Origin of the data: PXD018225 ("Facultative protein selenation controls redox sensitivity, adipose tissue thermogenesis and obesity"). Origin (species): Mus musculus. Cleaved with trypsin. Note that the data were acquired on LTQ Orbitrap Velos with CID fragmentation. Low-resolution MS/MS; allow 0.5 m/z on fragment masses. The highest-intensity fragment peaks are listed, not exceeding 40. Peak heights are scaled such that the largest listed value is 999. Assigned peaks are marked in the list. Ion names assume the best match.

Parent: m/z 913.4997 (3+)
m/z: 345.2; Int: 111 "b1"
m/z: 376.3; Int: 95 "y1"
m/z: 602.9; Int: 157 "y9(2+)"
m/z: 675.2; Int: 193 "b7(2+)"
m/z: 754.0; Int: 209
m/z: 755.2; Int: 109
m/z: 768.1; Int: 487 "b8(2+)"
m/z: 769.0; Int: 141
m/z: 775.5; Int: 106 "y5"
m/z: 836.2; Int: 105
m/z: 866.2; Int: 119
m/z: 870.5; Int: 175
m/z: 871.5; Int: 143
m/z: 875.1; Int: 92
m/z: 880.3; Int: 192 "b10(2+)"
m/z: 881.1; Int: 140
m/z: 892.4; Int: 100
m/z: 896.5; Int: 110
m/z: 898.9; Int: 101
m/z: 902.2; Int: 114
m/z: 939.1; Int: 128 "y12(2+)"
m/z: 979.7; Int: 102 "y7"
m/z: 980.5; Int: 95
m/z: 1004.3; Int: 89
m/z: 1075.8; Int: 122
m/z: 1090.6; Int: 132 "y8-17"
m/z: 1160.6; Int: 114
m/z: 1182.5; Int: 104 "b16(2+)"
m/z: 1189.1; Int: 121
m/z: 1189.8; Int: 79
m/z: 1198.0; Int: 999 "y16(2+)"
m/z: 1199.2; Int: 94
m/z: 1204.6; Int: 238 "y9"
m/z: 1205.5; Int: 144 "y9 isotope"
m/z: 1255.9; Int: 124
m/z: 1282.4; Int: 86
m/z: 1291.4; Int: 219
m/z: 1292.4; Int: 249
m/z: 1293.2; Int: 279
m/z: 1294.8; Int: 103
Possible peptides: {"(tmt)-DPYQEEK(tmt)WPQGFGQLTK(tmt)": 0.90}
Mods: a TMT 6/10/11-plex tag on the N-terminus, a TMT 6/10/11-plex tag on K7 and a TMT 6/10/11-plex tag on K17
Mass error: +3.2 ppm
Matched intensity: 48%
Bonds covered: 7 of 16
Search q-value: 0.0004
Protein: Lysosomal acid phosphatase (Acp2, P24638)
Location: 54-70
Taxon: Mus musculus
Precursor neutral mass: 2737.477 Da
Residues the ladder does not order: P2-E5, E6-K7, P9-Q10, G11-F12, G13-T16